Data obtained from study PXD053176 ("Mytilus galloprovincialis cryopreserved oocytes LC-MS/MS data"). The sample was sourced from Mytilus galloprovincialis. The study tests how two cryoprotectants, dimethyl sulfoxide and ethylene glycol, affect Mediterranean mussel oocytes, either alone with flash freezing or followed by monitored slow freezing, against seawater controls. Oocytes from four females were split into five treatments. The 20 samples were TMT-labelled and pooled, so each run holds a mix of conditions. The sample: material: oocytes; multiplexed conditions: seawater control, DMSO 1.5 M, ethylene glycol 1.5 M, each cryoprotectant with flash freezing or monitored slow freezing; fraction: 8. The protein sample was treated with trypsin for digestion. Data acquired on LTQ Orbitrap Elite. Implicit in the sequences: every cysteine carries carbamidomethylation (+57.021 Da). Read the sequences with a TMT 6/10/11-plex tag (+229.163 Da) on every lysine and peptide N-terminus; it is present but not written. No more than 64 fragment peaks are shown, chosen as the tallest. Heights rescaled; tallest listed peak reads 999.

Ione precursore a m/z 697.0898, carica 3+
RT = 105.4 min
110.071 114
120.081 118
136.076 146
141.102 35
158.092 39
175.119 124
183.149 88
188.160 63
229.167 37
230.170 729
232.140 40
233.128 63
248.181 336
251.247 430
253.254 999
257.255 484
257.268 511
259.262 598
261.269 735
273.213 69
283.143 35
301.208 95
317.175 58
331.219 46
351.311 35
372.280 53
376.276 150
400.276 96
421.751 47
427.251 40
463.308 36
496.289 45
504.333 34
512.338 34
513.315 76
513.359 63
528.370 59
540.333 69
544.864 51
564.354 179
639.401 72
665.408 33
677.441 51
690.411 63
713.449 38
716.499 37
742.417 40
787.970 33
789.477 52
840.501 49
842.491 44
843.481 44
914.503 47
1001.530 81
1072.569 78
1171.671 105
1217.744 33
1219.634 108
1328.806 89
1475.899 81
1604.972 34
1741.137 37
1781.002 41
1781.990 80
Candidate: AVLKFASATGATPIAGR
Reliability: 0.99
PTMs: only the fixed ones; Mass error: +0.7 ppm; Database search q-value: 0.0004; Species: Mytilus galloprovincialis; Neutral mass: 2088.248 Da
Peak assignments: intact tag 230.170; y1 175.119; immonium F 120.081; y13 1219.634; b2 400.276; b1 301.208; b11 1475.899; y11 1001.530; y12 1072.569; y5 513.315; a1 273.213; b3 513.359; a2 372.280; b6²⁺ 544.864; y10 914.503; y5-NH3 496.289; y8 742.417; y2 232.140; y1-NH3 158.092